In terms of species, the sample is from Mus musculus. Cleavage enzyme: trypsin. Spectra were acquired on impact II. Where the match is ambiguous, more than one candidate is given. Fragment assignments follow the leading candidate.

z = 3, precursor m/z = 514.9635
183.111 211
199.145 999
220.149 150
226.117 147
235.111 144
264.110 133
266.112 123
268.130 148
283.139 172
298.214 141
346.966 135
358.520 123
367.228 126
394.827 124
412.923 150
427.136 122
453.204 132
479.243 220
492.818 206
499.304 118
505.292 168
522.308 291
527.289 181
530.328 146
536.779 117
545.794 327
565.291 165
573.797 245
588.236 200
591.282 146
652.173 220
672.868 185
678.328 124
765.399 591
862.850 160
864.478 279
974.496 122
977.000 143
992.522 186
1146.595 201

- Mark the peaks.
  b2 (199.145), y6 (765.399), y4 (522.308), y7 (864.478), y10(2+) (573.797), y10 (1146.595), y8 (992.522), y12(2+) (672.868), int GPQ (283.139), y4-NH3 (505.292), y10-NH3(2+) (565.291), int PQ (226.117), b3 (298.214), y8-H2O (974.496), y9-NH3(2+) (536.779)

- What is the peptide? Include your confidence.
  VVVVGPQVNEPHIR (confident)

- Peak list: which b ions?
  b2 and b3.

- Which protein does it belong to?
  Collagen alpha-1(VI) chain (Col6a1, Q04857), residues 968 to 981.